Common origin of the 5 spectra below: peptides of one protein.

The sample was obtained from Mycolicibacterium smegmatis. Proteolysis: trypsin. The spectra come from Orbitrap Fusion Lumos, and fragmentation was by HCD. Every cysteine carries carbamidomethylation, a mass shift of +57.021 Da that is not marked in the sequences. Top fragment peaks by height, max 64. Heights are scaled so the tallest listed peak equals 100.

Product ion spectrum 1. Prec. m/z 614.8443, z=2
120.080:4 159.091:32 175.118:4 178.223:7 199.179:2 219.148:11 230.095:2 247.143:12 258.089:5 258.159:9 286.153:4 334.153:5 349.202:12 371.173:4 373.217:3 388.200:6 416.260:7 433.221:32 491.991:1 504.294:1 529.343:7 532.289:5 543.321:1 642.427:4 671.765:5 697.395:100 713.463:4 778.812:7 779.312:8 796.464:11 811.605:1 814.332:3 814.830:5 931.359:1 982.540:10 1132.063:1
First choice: VFWVPGGLPTR
P(correct): 99%
Ion assignments:
120.080	F immonium
159.091	W immonium
175.118	y1
219.148	a2
247.143	b2
258.159	WV-CO internal
286.153	WV internal
334.153	FW internal
349.202	y7 2+
373.217	y3
433.221	b3
504.294	a4
532.289	b4
543.321	y5
697.395	y7
796.464	y8
982.540	y9
Likely co-fragmented peptide: SAHTDYESHDQAVDALALILQR (4+, m/z 614.06): y3 416.260, y4 529.343, y5 642.427, y6 713.463

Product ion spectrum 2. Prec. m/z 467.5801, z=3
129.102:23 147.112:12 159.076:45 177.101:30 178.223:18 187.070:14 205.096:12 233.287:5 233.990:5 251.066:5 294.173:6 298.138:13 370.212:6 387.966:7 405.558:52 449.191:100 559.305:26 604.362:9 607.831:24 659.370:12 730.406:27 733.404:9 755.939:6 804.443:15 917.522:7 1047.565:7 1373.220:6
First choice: DAPAEIAEKDLTK
P(correct): 99%
Ion assignments:
129.102	y1-H2O
147.112	y1
159.076	a2
187.070	b2
294.173	y5-NH3 2+
298.138	PAE internal
405.558	y11 3+
559.305	y10 2+
604.362	y5
607.831	y11 2+
733.404	y6
804.443	y7
917.522	y8

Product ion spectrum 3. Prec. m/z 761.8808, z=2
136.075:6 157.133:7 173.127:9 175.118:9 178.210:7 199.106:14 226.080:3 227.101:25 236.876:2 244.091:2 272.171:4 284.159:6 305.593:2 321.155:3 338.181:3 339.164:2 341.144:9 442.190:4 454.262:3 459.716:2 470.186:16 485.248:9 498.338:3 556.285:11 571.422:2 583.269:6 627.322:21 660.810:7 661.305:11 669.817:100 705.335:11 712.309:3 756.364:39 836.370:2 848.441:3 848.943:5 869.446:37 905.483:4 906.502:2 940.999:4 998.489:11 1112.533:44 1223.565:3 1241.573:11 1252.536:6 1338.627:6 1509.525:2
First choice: IAPENELEAAFYR
P(correct): 99%
Ion assignments:
136.075	Y immonium
157.133	a2
175.118	y1
199.106	PE-CO internal
226.080	EN-H2O internal
227.101	PE internal
244.091	EN internal
321.155	y2-NH3
338.181	y2
341.144	PEN internal
470.186	PENE internal
485.248	y3
556.285	y4
583.269	PENEL internal
627.322	y5
660.810	y11-H2O 2+
661.305	y11-NH3 2+
669.817	y11 2+
705.335	y12 2+
712.309	PENELE internal
756.364	y6
869.446	y7
998.489	y8
1112.533	y9
1223.565	y10-H2O
1241.573	y10
1338.627	y11

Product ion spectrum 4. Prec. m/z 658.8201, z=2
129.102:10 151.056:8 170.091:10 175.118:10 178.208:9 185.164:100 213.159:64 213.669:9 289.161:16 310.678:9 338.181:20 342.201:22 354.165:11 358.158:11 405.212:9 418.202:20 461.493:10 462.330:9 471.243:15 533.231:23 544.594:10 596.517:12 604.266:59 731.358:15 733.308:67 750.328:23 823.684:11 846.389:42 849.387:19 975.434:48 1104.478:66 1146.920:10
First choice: LVEELEADENR
P(correct): 99%
Ion assignments:
175.118	y1
185.164	a2
213.159	b2
289.161	y2
342.201	b3
358.158	VEE internal
418.202	y3
471.243	b4
533.231	y4
604.266	y5
733.308	y6
846.389	y7
975.434	y8
1104.478	y9

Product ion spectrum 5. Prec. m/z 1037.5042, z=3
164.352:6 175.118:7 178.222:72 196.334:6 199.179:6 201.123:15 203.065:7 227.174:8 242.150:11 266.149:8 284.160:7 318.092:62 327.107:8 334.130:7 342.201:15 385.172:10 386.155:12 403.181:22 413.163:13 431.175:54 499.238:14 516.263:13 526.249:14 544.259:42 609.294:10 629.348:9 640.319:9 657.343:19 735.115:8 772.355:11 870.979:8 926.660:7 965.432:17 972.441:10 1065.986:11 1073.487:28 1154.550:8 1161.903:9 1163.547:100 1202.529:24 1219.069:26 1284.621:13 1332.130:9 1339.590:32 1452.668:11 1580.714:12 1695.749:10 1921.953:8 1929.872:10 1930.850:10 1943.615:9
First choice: SDDILLQPVSISFDQLHETAEYAEYAR
P(correct): 99%
Ion assignments:
175.118	y1
199.179	IL-CO internal
201.123	SI internal
203.065	b2
227.174	IL internal
242.150	LQ internal
266.149	PVS-H2O internal
284.160	PVS internal
318.092	b3
342.201	DIL internal
403.181	a4
413.163	b4-H2O
431.175	b4
516.263	a5
526.249	b5-H2O
544.259	b5
609.294	y5
629.348	a6
657.343	b6
772.355	y6
965.432	y16 2+
972.441	y8
1073.487	y9
1154.550	y20-H2O 2+
1163.547	y20 2+
1202.529	y10
1219.069	y21-NH3 2+
1339.590	y11
1452.668	y12
1580.714	y13
1695.749	y14
1929.872	y16

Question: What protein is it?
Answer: Acyltransferase plsB1 (MSMEI_4586, I7FQL6).

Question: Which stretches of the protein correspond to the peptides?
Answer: LVEELEADENR (68-78), VFWVPGGLPTR (85-95), SDDILLQPVSISFDQLHETAEYAEYAR (377-403), IAPENELEAAFYR (559-571), DAPAEIAEKDLTK (685-697).

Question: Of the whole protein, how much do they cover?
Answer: 75/786 residues (10%).